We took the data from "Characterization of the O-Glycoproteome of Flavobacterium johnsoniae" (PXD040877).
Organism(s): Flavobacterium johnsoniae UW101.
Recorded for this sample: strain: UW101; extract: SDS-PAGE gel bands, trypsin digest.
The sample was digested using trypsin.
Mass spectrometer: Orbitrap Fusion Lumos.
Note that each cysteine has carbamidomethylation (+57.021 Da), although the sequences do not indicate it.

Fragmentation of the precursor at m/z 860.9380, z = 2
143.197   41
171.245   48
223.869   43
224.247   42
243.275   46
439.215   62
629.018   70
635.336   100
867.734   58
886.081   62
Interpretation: GADFHLGM[+15.9949]KIPVYEK (60%)
Observed mass: 1719.861 Da
Ion assignments: 439.215 is y3 +YEK, 635.336 is y5 +PV